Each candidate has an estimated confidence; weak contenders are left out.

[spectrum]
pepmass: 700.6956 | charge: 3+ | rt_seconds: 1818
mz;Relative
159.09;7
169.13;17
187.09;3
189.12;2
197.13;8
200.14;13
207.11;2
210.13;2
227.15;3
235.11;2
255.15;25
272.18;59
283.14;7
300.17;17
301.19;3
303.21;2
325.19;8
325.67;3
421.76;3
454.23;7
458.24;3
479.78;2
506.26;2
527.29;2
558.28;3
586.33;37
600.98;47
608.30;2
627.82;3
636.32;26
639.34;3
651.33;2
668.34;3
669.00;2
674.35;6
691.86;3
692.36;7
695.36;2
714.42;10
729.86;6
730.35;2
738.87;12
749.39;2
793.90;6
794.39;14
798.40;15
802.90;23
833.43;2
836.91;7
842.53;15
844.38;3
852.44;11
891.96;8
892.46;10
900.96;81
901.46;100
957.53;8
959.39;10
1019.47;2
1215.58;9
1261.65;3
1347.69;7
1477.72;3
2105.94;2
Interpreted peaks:
159.09  imm(W)
169.13  internal PV-28
197.13  internal PV
272.18  a(2)
300.17  b(2)
303.21  y(2)
325.19  internal PVQ
421.76  y(7)^2+
454.23  internal PVQE
586.33  y(5)
600.98  y(16)^3+
674.35  y(12)^2+
714.42  y(6)
729.86  y(13)-18^2+
730.35  y(13)-17^2+
738.87  y(13)^2+
793.90  y(14)-18^2+
794.39  y(14)-17^2+
802.90  y(14)^2+
842.53  y(7)
852.44  y(15)^2+
891.96  y(16)-18^2+
892.46  y(16)-18^2+ isotope
900.96  y(16)^2+
901.46  y(16)^2+ isotope
957.53  y(8)
1347.69  y(12)
Proposed sequence: WLPVQESSTDDKKPGERK
Posterior probability: 99%
Competing matches: none in contention
Elemental formula: C91H146N26O31
Share of listed intensity explained: 73%
Cleavages seen: 10 of 17
Protein match: Signal peptidase complex subunit 1 (SPCS1, Q9Y6A9)
Protein's organism: Homo sapiens
Precursor neutral mass: 2099.065 Da
Order not shown by the fragments: W1-L2, S7-D10, P14-E16, R17-K18

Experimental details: Taxonomy: Homo sapiens. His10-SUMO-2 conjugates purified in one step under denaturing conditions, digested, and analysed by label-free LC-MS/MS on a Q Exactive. Sample conditions: strain: U2OS; treatment: hydroxyurea; time: 2 h; extract: His10-SUMO-2 conjugate purification (denaturing). Proteins were cut into peptides with trypsin. Fragmentation method: HCD.